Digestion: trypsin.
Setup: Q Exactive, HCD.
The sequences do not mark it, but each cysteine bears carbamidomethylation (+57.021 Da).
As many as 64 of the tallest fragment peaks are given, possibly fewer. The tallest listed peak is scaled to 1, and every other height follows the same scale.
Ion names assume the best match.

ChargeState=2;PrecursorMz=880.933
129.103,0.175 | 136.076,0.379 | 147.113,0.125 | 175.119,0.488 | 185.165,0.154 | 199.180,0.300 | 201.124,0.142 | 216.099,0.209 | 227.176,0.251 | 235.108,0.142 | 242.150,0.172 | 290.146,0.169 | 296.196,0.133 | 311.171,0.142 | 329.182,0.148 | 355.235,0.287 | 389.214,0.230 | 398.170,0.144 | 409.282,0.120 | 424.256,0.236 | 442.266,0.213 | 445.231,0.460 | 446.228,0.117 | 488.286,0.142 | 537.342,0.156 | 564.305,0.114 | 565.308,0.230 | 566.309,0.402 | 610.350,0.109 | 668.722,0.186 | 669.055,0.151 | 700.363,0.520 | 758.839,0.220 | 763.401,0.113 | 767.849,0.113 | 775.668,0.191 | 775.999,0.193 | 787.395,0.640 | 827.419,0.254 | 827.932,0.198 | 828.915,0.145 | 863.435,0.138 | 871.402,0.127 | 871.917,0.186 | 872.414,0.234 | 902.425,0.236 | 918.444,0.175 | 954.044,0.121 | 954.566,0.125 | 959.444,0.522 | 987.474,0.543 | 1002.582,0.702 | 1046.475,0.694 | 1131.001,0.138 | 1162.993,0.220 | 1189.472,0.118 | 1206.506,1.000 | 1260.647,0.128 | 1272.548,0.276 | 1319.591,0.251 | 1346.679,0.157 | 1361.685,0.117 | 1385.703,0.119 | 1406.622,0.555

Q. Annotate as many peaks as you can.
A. 175.12: y1 +R, 290.15: y2 +D, 389.21: y3 +V, 488.29: y4 +V, 700.36: y6 +PD, 787.40: y7 +S, 902.43: y8 +N[Deamidated], 959.44: y9 +G, 1046.48: y10 +S, 1206.51: y11 +C, 1319.59: y12 +L, 1406.62: y13 +S, 767.85: y14^2 +Q, 227.18: b2 +LL, 355.24: b3 +Q, 442.27: b4 +S, 1189.47: y11-NH3, 758.84: y14-H2O^2, 424.26: b4-H2O, 537.34: b5-H2O, 199.18: a2, 871.92: parent-H2O^2, 872.41: parent-NH3^2, 201.12: int. SL, 216.10: int. QS, 242.15: int. LQ, 311.17: int. LQS-H2O, 329.18: int. LQS

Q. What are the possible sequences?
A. LLQSLCSGN[Deamidated]SPDVVDR (almost certain, 99%)

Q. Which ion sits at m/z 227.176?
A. The peak at m/z 227.176 is assigned to b2, which represents the first 2 residues (LL), charge 1+.